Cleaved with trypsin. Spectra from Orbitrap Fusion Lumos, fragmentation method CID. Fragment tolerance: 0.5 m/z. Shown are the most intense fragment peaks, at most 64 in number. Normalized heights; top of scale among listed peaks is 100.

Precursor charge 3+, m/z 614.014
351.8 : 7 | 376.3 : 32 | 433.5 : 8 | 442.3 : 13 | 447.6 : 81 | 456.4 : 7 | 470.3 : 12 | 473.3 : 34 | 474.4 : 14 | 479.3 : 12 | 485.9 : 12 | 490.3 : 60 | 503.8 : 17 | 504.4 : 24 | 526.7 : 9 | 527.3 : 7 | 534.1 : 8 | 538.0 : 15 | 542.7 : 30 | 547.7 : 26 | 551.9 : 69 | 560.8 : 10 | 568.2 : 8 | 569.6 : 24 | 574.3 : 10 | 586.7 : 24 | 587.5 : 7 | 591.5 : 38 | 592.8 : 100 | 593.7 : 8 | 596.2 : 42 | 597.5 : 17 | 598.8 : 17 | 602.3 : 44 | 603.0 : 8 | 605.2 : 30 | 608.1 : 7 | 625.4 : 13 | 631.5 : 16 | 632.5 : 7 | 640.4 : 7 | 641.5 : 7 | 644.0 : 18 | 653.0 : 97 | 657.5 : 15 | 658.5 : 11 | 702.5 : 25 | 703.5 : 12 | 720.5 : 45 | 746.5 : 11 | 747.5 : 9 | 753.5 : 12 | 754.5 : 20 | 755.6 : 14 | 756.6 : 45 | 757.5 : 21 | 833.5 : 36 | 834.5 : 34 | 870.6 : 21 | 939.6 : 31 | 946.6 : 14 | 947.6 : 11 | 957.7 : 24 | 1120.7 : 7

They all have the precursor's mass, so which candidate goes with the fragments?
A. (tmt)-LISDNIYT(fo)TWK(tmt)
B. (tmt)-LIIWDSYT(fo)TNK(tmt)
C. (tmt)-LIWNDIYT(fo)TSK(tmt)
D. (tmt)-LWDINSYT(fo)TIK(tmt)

(tmt)-LIIWDSYT(fo)TNK(tmt) (B).

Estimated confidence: good, 90%
Peak identities: 376.3 = y1, 433.5 = y5-H2O²⁺, 442.3 = y5²⁺, 456.4 = b2, 470.3 = b6-H2O²⁺, 473.3 = y2-NH3, 474.4 = y2-NH3+i, 479.3 = b6²⁺, 485.9 = y6²⁺, 490.3 = y2, 551.9 = b7-H2O²⁺, 560.8 = b7²⁺, 569.6 = b3, 591.5 = y3, 608.1 = p-H2O³⁺, 625.4 = b8²⁺, 702.5 = y4-H2O, 720.5 = y4, 870.6 = b5, 957.7 = b6, 1120.7 = b7